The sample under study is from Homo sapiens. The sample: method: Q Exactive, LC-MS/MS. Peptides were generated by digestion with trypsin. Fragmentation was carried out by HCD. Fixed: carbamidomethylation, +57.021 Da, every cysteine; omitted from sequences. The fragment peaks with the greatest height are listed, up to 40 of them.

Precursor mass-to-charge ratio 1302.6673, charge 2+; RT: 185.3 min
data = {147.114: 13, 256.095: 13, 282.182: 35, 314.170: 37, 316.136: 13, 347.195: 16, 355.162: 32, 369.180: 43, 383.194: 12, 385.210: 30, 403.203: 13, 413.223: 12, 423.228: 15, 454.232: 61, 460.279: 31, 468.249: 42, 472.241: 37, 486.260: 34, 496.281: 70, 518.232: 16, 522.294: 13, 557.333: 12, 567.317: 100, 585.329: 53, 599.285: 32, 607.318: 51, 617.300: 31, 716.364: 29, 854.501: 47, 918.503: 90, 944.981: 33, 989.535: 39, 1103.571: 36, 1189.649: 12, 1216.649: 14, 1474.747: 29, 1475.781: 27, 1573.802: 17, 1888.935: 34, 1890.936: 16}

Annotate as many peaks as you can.
m/z 147.114: y1 +K
m/z 347.195: y3 +AE
m/z 460.279: y4 +I
m/z 607.318: y5 +M(ox)
m/z 918.503: y8 +PTI
m/z 989.535: y9 +A
m/z 1103.571: y10 +N
m/z 1216.649: y11 +L
m/z 1474.747: y14 +SGN
m/z 1573.802: y15 +V
m/z 1888.935: y18 +PSM
m/z 944.981: y18++
m/z 314.170: b3 +VVD
m/z 385.210: b4 +A
m/z 472.241: b5 +S
m/z 585.329: b6 +I
m/z 716.364: b7 +M
m/z 854.501: y8-CH4SO
m/z 454.232: b5-H2O
m/z 567.317: b6-H2O
m/z 557.333: a6
m/z 316.136: internal MPS
m/z 403.203: internal ASIM

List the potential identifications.
VVDASIMPSMVSGNLNAPTIM(ox)IAEK (confidence 0.99)

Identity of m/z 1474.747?
The ion at m/z 1474.747 is y14, corresponding to the last 14 residues (SGNLNAPTIMIAEK), charge 1+.